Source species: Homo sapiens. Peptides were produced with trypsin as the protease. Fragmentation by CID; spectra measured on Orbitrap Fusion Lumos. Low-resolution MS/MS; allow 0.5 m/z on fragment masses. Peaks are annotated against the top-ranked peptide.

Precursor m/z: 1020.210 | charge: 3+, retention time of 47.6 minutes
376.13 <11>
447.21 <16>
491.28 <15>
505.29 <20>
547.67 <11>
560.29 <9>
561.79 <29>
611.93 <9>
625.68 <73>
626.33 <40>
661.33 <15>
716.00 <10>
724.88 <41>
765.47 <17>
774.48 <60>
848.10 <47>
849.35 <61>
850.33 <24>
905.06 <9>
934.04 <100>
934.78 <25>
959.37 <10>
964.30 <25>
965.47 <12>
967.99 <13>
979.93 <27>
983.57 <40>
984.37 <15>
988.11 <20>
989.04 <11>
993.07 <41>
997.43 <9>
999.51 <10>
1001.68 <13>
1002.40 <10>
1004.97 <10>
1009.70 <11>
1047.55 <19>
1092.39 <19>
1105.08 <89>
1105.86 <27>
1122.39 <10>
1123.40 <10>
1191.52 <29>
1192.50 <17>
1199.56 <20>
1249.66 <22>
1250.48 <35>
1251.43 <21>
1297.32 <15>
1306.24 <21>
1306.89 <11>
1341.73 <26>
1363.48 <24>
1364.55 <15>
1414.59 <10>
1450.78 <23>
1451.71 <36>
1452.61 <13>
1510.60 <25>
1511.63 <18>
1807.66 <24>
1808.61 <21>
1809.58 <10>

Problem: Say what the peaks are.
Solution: [(934.04, "b_15++"), (1105.08, "b_18++"), (849.35, "y_6"), (774.48, "b_12++"), (848.10, "b_13++"), (983.57, "b_16++"), (626.33, "b_9++"), (1250.48, "b_21++"), (1191.52, "y_9"), (964.30, "y_7"), (1510.60, "y_12"), (1807.66, "y_15"), (850.33, "y_6 isotope"), (1363.48, "y_11"), (1808.61, "y_15 isotope"), (1199.56, "b_20++ or y_20-H2O++"), (1092.39, "y_8"), (1511.63, "y_12 isotope"), (1192.50, "y_9 isotope"), (447.21, "y_2"), (1364.55, "y_11 isotope"), (661.33, "y_4"), (965.47, "y_7 isotope"), (1306.89, "b_22++"), (376.13, "y_1"), (959.37, "y_16-H2O++"), (560.29, "y_3")]

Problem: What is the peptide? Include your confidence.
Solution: [TMT6plex]-AADRGYFIQPTVFGDVQDGMTIAK[TMT6plex] [0.99]

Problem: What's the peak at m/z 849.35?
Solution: mz=849.35; ion=y_6; description=the last 6 residues (GMTIAK), charge 1+

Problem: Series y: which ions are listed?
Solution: y1, y2, y3, y4, y6, y7, y8, y9, y11, y12 and y15.

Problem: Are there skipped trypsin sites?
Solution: Yes, 1; the enzyme did not cut after R4.